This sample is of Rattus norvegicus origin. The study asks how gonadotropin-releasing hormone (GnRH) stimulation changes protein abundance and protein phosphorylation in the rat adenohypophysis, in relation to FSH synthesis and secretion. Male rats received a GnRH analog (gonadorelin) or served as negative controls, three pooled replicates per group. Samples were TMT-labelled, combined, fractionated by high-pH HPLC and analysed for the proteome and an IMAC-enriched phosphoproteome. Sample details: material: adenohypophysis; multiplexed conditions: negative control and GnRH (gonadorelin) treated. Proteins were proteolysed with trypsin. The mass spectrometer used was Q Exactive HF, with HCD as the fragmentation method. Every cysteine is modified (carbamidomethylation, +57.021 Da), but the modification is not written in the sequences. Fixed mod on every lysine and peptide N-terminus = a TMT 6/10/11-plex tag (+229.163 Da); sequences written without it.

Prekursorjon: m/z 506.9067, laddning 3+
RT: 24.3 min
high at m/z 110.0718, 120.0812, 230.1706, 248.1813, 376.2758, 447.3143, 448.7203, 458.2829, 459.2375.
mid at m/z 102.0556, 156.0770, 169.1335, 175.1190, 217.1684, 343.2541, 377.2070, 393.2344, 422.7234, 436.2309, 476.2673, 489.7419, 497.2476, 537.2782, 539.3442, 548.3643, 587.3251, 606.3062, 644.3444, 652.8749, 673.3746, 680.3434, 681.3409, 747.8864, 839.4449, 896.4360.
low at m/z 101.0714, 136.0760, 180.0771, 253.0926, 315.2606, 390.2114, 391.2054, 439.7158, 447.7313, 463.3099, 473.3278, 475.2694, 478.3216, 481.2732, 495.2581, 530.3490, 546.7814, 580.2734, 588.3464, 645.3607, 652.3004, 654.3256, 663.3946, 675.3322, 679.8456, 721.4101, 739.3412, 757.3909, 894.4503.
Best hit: GGDFSSSDFQSR
Posterior probability: 0.90
Other contenders: nothing close
Theoretical neutral mass: 1517.6949 Da
Bonds covered: 7 of 11
Protein match: RNA binding motif protein 6 (Rbm6, A0A8I6A326)
Position in protein: 98-109
Assignments:
ion	m/z
immonium Q	101.0714
immonium F	120.0812
y1	175.1190
tag ion	230.1706
y3	390.2114
b3	459.2375
y4	537.2782
b4	606.3062
y5	652.3004
b5-H2O	675.3322
y6	739.3412